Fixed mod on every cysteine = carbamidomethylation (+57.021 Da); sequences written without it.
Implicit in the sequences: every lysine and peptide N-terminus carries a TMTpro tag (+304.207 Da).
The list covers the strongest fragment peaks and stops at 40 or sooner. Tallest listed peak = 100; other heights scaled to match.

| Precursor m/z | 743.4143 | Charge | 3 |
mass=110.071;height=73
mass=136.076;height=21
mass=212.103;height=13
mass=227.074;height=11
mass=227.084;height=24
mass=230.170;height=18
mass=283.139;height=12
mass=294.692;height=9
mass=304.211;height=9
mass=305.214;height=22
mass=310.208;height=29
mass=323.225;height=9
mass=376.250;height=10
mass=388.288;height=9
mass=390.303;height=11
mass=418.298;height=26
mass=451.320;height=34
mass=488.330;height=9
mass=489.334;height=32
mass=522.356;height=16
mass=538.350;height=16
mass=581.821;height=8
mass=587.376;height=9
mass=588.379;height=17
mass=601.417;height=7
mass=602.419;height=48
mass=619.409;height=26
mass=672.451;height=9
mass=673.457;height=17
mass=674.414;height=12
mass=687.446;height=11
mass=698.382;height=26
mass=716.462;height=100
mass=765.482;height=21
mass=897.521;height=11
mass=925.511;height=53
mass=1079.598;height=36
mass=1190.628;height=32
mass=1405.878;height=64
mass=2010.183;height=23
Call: IALYCHQLNICSK
Posterior probability: 99%
Modified residues: only the fixed ones; Formula: C86[13C]14H164N22[15N]4O26S2; Theoretical neutral mass: 2227.2103 Da; Precursor error: +4.8 ppm; Explained intensity: 45%
What each peak is:
y1 451.320
y2 538.350
y3 698.382
b1 418.298
b2 489.334
b3 602.419
b4 765.482
b5 925.511
b7 1190.628
a1 390.303
a5 897.521
imm. H 110.071
imm. Y 136.076
cleaved tag 305.214

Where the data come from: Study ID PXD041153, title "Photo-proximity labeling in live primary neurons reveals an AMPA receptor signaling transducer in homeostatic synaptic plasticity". Origin (species): Rattus norvegicus. The sample: material: primary neurons. Protease: trypsin. The mass spectrometer was Orbitrap Exploris 480. The software merged each recognised isotope cluster into one peak at charge 1.